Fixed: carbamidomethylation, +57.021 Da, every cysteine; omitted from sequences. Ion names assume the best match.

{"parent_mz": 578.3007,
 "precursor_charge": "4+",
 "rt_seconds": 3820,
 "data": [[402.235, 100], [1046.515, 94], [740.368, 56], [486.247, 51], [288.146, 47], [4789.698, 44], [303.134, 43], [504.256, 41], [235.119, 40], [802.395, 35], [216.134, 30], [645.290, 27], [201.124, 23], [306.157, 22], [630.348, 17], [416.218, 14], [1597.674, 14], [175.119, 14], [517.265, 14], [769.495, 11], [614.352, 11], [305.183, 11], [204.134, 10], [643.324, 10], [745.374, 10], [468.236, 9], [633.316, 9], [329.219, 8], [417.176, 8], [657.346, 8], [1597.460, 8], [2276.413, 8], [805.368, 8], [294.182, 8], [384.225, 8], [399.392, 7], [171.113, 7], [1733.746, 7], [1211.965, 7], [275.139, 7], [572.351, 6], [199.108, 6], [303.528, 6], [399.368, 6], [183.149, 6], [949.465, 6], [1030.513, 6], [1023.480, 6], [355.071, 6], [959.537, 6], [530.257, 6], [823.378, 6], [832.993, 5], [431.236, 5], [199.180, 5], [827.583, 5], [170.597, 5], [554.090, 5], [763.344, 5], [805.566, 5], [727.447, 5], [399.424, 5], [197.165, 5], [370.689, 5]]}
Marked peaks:
ion	m/z
y2+ +GK	204.134
y3+ +T	305.183
y4+ +P	402.235
y5+ +D	517.265
y6+ +L	630.348
y7+ +D	745.374
y8+ +G	802.395
y9+ +F	949.465
y10+ +P	1046.515
b2+ +HP	235.119
b3+ +A	306.157
b5+ +PT	504.256
b8+ +FGD	823.378
b10+ +LS	1023.480
y4-H2O+	384.225
b3-H2O+	288.146
b5-H2O+	486.247
b6-H2O+	633.316
b8-H2O+	805.368
int(PT-CO)	171.113
int(PT)	199.108
int(LS)	201.124
int(SK)	216.134
int(LSK)	329.219
int(PFGD)	417.176
int(PFGDLD)	645.290
Plausible peptides:
1) HPAPTFGDLSKLPFGDLDPTGK (confidence 0.99)
PTMs: none; Theoretical neutral mass: 2309.1692 Da; Error: +1.9 ppm; Share of listed intensity explained: 62%; Bond coverage: 14 of 21; Measured neutral mass: 2309.174 Da; Stretches of unproven order: H1-P2, P4-T5, F6-D8, L9-S10, K11-L12, G21-K22

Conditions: Source organism: Schistosoma mansoni. Sample details: material: esophageal fragment; time: adult, 45 days after mouse infection. The proteins were cleaved with trypsin.